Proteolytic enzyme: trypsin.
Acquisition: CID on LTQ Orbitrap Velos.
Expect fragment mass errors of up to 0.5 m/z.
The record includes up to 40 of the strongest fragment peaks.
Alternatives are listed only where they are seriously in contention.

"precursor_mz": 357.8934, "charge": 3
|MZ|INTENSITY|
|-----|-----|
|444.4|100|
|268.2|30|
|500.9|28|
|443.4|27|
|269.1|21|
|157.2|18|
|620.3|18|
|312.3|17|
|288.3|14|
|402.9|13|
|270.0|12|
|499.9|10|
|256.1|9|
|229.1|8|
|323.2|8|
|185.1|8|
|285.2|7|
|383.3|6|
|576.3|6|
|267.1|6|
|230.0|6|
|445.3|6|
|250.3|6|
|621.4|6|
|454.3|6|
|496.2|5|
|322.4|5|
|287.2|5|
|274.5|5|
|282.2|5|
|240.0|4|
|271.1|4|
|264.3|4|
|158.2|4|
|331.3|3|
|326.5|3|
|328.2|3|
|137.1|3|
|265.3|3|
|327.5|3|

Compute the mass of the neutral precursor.
Neutral mass = 3 × (m/z − 1.00728) = 1070.658 Da.

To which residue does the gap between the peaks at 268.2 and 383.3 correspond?
The gap comes to 115.1. The residue that fits is aspartate (D), residue mass 115.0.

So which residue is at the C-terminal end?
Lysine, written K.

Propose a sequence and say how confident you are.
AIR[Label:13C(6)15N(4)]PQIDLK[Label:13C(6)15N(2)] (confident)

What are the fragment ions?
y2 at 268.2; y3 at 383.3; y4 at 496.2; y7^2+ at 444.4; y8^2+ at 500.9; b2 at 185.1; b5 at 576.3; b7^2+ at 402.9; y1-H2O at 137.1; a2 at 157.2; a3 at 323.2